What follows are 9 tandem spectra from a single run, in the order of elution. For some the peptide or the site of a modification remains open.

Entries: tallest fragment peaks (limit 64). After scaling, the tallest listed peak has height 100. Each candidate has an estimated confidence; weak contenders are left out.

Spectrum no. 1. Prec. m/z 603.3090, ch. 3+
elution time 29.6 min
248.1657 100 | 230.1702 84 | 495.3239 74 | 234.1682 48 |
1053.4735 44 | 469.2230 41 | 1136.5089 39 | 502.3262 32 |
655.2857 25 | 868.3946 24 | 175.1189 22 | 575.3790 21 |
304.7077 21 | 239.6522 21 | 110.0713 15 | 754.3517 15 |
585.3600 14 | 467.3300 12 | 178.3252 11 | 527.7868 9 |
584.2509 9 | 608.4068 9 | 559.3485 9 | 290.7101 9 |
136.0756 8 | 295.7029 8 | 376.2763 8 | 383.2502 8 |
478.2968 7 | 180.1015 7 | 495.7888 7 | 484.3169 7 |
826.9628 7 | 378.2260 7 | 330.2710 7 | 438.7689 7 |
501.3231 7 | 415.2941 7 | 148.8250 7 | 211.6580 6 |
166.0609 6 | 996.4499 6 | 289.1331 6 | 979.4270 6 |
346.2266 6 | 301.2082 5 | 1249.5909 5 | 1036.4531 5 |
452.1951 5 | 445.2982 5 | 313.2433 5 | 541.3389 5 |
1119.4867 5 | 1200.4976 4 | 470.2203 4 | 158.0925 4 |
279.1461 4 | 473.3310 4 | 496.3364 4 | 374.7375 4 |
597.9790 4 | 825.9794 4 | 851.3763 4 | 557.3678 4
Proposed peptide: [+229.1629]-KHIM[+15.9949]GQNVADYMR
Reliability: good, 85%
Runners-up: K[+229.1629]HIM[+15.9949]GQNVADYMR (speculative, 10%)
Fragment matches under the best match: 175.1189: y1, 469.2230: y3, 584.2509: y4, 655.2857: y5, 754.3517: y6, 868.3946: y7, 996.4499: y8, 1053.4735: y9, 495.3239: b2, 248.1657: b2++, 608.4068: b3, 304.7077: b3++, 378.2260: b4++, 527.7868: b7++, 158.0925: y1-NH3, 289.1331: y2-NH3, 452.1951: y3-NH3, 851.3763: y7-NH3, 979.4270: y8-NH3, 1036.4531: y9-NH3, 1136.5089: y10-CH4SO, 1249.5909: y11-CH4SO, 478.2968: b2-NH3, 239.6522: b2-NH3++, 295.7029: b3-H2O++, 330.2710: a1, 467.3300: a2, 110.0713: immonium H, 136.0756: immonium Y, 230.1702: intact tag

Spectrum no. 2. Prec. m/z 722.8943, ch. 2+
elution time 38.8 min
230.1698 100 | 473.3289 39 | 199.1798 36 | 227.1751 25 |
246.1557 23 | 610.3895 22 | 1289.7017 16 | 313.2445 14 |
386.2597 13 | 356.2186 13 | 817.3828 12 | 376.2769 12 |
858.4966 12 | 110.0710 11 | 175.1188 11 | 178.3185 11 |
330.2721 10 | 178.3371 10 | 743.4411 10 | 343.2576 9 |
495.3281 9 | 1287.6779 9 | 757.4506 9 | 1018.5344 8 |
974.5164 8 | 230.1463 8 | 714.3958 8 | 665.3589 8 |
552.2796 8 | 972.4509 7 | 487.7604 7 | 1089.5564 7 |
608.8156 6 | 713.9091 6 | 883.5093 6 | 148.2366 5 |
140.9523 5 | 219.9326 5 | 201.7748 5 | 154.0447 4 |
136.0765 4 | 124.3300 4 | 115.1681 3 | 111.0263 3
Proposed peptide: LLEAC[+57.0215]TFHK[+229.1629]P
Reliability: firm, 99%
Runners-up: none
Fragment matches: 473.3289: y2, 610.3895: y3, 757.4506: y4, 858.4966: y5, 1018.5344: y6, 1089.5564: y7, 227.1751: b2, 356.2186: b3, 972.4509: b8, 665.3589: b9++, 817.3828: b7-H2O, 199.1798: a2, 743.4411: int(TFHK[+229.1629]), 110.0710: immonium H, 230.1698: intact tag

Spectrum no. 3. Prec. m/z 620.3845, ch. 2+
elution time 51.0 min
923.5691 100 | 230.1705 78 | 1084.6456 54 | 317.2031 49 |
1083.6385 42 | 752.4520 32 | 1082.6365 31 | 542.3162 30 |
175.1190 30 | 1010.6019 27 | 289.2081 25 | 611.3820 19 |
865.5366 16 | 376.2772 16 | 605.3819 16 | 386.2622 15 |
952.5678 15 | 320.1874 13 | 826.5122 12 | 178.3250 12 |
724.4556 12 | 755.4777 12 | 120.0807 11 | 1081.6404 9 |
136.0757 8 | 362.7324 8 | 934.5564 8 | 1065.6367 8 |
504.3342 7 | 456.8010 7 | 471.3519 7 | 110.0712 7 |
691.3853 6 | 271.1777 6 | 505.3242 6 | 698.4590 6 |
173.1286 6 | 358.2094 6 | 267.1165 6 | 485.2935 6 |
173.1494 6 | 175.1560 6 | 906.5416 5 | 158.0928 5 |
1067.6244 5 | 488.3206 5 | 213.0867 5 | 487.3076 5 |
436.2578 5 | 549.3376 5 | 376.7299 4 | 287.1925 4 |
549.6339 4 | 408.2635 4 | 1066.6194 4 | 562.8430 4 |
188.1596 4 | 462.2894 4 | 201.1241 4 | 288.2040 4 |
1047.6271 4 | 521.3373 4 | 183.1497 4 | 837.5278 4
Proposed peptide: [+229.1629]-SPAGPILSIR
Reliability: firm, 99%
Runners-up: none
Fragment matches: 175.1190: y1, 288.2040: y2, 488.3206: y4, 698.4590: y6, 755.4777: y7, 826.5122: y8, 923.5691: y9, 462.2894: y9++, 317.2031: b1, 485.2935: b3, 542.3162: b4, 752.4520: b6, 865.5366: b7, 952.5678: b8, 158.0928: y1-NH3, 271.1777: y2-NH3, 358.2094: y3-NH3, 906.5416: y9-NH3, 934.5564: b8-H2O, 289.2081: a1, 386.2622: a2, 724.4556: a6, 611.3820: prec-H2O++, 173.1286: int(LS-CO), 201.1241: int(LS), 436.2578: int(PAGPI), 549.3376: int(PAGPIL), 230.1705: intact tag

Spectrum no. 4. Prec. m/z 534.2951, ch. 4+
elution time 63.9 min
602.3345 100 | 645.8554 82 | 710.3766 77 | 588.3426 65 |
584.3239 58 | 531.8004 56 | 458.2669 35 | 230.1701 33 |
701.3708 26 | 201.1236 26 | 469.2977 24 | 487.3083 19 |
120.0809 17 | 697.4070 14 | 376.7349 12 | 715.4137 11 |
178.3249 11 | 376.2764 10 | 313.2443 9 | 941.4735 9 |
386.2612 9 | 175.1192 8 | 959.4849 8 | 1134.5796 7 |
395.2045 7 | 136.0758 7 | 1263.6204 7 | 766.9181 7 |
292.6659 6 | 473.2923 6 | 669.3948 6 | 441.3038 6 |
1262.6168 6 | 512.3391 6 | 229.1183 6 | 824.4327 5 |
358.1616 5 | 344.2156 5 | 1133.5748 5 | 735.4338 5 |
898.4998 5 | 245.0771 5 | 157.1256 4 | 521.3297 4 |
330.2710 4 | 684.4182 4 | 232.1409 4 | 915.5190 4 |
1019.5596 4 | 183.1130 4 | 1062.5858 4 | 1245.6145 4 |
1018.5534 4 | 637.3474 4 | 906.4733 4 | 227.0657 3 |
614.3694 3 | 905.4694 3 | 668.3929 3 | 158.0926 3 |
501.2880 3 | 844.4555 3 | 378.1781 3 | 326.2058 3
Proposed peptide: EK[+229.1629]DLEDLFYK[+229.1629]YGR
Reliability: firm, 99%
Runners-up: none
Fragment matches: 175.1192: y1, 232.1409: y2, 395.2045: y3, 376.7349: y4++, 915.5190: y5, 458.2669: y5++, 1062.5858: y6, 531.8004: y6++, 588.3426: y7++, 645.8554: y8++, 710.3766: y9++, 766.9181: y10++, 824.4327: y11++, 487.3083: b2, 602.3345: b3, 715.4137: b4, 844.4555: b5, 959.4849: b6, 158.0926: y1-NH3, 378.1781: y3-NH3, 735.4338: y4-NH3, 898.4998: y5-NH3, 637.3474: y8-NH3++, 701.3708: y9-H2O++, 469.2977: b2-H2O, 584.3239: b3-H2O, 292.6659: b3-H2O++, 697.4070: b4-H2O, 941.4735: b6-H2O, 201.1236: int(DL-CO), 227.0657: int(ED-H2O), 229.1183: int(DL), 245.0771: int(ED), 358.1616: int(DLE), 473.2923: int(K[+229.1629]D), 521.3297: int(YK[+229.1629]), 668.3929: int(FYK[+229.1629]), 120.0809: immonium F, 136.0758: immonium Y, 230.1701: intact tag

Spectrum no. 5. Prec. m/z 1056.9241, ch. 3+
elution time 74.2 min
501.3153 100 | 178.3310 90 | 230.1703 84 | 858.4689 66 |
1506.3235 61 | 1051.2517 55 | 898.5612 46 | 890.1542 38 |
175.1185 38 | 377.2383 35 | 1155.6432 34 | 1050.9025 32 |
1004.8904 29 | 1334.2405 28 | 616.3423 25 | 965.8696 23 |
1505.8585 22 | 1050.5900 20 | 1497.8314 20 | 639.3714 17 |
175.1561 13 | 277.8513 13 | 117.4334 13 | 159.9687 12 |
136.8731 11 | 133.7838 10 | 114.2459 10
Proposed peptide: [+229.1629]-FIEENK[+229.1629]EK[+229.1629]FTQLDLEDVQVR as its M+1 isotope
Reliability: good, 90%
Runners-up: none
Fragment matches: 175.1185: y1, 501.3153: y4, 616.3423: y5, 858.4689: y7, 377.2383: b1, 1155.6432: b13++, 1334.2405: b16++, 1050.5900: prec-H2O+++, 1050.9025: prec-NH3+++, 230.1703: intact tag

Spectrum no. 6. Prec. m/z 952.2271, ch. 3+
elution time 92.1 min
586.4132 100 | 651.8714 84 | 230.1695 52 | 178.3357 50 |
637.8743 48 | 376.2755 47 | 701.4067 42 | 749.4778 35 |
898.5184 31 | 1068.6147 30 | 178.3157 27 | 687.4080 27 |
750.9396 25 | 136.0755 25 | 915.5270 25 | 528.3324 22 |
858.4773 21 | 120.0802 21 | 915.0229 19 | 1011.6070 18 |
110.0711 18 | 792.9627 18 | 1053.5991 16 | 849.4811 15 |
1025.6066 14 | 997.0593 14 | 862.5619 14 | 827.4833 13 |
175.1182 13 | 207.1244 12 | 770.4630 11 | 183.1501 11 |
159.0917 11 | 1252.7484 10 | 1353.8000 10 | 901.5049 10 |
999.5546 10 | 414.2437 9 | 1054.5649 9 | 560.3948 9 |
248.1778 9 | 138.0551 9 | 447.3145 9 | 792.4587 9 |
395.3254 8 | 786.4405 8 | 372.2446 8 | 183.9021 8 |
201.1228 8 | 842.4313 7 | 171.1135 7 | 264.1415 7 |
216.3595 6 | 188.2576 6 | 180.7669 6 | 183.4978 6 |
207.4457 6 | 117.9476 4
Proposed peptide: [+229.1629]-AAGVLEGALGPHVVTNLYLYPIK[+229.1629] as its M+1 isotope
Reliability: firm, 99%
Runners-up: none
Fragment matches: 376.2755: y1, 586.4132: y3, 749.4778: y4, 862.5619: y5, 1252.7484: y8, 1353.8000: y9, 372.2446: b2, 528.3324: b4, 770.4630: b6, 827.4833: b7, 898.5184: b8, 1011.6070: b9, 1068.6147: b10, 651.8714: b12++, 701.4067: b13++, 750.9396: b14++, 858.4773: b16++, 915.0229: b17++, 792.4587: b15-H2O++, 849.4811: b16-H2O++, 171.1135: int(LG), 201.1228: int(VT), 110.0711: immonium H, 136.0755: immonium Y, 230.1695: intact tag, 792.9627: b15-H2O++ iso1, 915.5270: b17++ iso1

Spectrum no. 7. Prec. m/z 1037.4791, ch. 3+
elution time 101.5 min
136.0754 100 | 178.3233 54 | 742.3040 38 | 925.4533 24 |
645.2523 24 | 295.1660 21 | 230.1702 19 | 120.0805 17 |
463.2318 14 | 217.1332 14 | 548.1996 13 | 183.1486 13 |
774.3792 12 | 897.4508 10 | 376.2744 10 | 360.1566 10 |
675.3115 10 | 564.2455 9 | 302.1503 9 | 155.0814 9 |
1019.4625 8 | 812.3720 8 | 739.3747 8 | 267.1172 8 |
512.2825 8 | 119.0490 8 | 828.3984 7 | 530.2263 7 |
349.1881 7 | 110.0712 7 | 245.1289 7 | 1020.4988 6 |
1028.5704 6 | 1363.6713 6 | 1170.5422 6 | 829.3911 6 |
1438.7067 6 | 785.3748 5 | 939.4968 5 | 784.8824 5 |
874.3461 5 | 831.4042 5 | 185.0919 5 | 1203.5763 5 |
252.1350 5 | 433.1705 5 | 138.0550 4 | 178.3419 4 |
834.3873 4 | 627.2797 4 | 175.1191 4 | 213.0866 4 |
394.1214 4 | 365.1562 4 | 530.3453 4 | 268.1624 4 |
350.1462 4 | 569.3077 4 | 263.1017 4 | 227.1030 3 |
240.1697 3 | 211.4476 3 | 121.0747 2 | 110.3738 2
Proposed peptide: FDPFGPIGTSPPGPNPDHLPPPGYDDMYL
Reliability: tentative, 60%
Runners-up: something else (tentative, 40%)
Fragment matches: 295.1660: y2, 263.1017: b2, 360.1566: b3, 564.2455: b5, 774.3792: b7, 831.4042: b8, 252.1350: int(PPG), 302.1503: int(PFG), 349.1881: int(PPGP), 350.1462: int(PDH), 394.1214: int(YDD), 433.1705: int(PGYD), 463.2318: int(PDHL), 530.2263: int(PPGYD), 548.1996: int(PGYDD), 569.3077: int(PFGPIG), 627.2797: int(PPPGYD), 645.2523: int(PPGYDD), 110.0712: immonium H, 120.0805: immonium F, 136.0754: immonium Y

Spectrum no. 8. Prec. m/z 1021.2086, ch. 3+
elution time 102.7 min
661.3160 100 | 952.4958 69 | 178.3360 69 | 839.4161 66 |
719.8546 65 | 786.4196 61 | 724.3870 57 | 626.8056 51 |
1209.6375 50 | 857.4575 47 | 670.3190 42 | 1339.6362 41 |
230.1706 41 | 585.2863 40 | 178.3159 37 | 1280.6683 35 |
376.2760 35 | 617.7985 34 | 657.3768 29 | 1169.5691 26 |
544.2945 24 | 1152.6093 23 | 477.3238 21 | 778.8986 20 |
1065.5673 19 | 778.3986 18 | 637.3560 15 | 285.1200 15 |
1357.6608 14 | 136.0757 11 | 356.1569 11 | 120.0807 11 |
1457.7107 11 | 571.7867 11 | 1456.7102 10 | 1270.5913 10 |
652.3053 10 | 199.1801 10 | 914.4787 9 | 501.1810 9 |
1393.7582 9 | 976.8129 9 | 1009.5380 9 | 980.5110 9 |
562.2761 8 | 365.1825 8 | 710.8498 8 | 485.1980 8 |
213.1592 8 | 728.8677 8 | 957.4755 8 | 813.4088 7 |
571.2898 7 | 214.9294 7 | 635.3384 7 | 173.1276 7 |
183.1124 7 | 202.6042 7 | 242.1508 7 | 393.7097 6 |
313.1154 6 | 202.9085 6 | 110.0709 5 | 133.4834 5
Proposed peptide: [+229.1629]-AQDIEAGD[-18.0106]GTTSVVIIAGSLLDSC[+57.0215]TK[+229.1629]
Reliability: tentative, 55%
Runners-up: [+229.1629]-AQDIEAGDGT[-18.0106]TSVVIIAGSLLDSC[+57.0215]TK[+229.1629] (speculative, 30%); something else (speculative, 15%)
Fragment matches under the best match: 376.2760: y1, 477.3238: y2, 637.3560: y3, 724.3870: y4, 839.4161: y5, 952.4958: y6, 1152.6093: y8, 1209.6375: y9, 1280.6683: y10, 1393.7582: y11, 544.2945: b3, 657.3768: b4, 786.4196: b5, 857.4575: b6, 914.4787: b7, 1169.5691: b10, 1357.6608: b12, 1456.7102: b13, 1339.6362: b12-H2O, 213.1592: int(VI), 242.1508: int(IAG), 313.1154: int(GD[-18.0106]GT), 230.1706: intact tag, 1457.7107: b13 iso1

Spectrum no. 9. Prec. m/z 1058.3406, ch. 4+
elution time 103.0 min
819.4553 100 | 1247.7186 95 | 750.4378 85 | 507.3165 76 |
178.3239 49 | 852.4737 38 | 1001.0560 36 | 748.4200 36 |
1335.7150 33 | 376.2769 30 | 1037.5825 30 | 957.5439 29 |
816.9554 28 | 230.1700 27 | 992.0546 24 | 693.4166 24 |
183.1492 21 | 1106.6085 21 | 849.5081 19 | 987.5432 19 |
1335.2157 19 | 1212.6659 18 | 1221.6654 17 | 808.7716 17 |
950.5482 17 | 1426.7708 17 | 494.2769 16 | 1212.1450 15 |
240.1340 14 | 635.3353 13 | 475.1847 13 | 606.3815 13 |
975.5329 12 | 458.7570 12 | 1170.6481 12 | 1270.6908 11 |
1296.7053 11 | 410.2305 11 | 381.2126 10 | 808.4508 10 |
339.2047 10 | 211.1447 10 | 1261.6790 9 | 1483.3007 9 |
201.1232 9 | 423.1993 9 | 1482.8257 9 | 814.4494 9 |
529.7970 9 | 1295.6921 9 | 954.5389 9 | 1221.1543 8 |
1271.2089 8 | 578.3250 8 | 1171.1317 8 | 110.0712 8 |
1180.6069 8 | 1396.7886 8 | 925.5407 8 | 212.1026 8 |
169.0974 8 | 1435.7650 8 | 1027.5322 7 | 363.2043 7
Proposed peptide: [+229.1629]-NSFGLAPAAPLQVHAPLSPNQTVEISLPLSTVGSVMK[+229.1629] as its M+1 isotope
Reliability: firm, 99%
Runners-up: none
Fragment matches: 376.2769: y1, 507.3165: y2, 606.3815: y3, 693.4166: y4, 750.4378: y5, 849.5081: y6, 950.5482: y7, 1037.5825: y8, 1247.7186: y10, 635.3353: b4, 748.4200: b5, 819.4553: b6, 987.5432: b8, 1396.7886: b12, 816.9554: b14++, 852.4737: b15++, 957.5439: b17++, 1001.0560: b18++, 1106.6085: b20++, 1170.6481: b21++, 1221.1543: b22++, 1270.6908: b23++, 1335.2157: b24++, 808.4508: b14-NH3++, 992.0546: b18-H2O++, 1212.1450: b22-H2O++, 1261.6790: b23-H2O++, 1426.7708: b26-NH3++, 1482.8257: b27-H2O++, 1483.3007: b27-NH3++, 169.0974: int(AP), 183.1492: int(PL-CO), 201.1232: int(LS), 211.1447: int(PL), 212.1026: int(PN), 240.1340: int(APA), 339.2047: int(PLQ), 110.0712: immonium H, 230.1700: intact tag, 1221.6654: b22++ iso1, 1335.7150: b24++ iso1

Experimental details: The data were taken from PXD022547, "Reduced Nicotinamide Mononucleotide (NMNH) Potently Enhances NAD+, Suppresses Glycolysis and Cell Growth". The sample is from Homo sapiens. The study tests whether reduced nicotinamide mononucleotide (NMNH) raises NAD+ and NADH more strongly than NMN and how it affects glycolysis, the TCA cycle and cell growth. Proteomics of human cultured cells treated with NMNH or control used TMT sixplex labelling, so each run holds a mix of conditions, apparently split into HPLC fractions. Sample conditions: material: cultured cells. Proteins were subjected to digestion with trypsin. The spectra come from Orbitrap Fusion Lumos, and fragmentation was by HCD.